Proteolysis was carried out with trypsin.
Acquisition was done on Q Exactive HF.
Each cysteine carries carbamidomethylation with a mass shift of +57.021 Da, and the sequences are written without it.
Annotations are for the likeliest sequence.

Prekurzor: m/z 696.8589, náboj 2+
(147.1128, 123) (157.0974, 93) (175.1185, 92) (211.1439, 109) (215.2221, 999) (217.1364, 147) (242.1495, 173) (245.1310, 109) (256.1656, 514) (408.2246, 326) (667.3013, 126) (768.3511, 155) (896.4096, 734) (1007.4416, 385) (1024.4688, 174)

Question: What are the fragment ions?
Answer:
  147.1128 y1+
  157.0974 b2+
  242.1495 internal-IQ
  256.1656 b3+
  408.2246 y3+
  667.3013 y6+
  768.3511 y7+
  896.4096 y9+
  1007.4416 y10-NH3+
  1024.4688 y10+

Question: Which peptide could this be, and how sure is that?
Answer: VGVIQGATSGDNFK
Probability: 99%

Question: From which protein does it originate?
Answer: Extracellular solute-binding protein, family 3 (NAMH_0588, B9L8P6, Nautilia profundicola), residues 139 to 152.

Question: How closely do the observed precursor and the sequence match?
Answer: The mass error is -0.9 ppm, as the calculated m/z is 696.8595.

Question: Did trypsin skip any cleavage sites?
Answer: Missed cleavages: none.

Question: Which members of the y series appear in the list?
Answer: y1, y3, y6, y7, y9 and y10.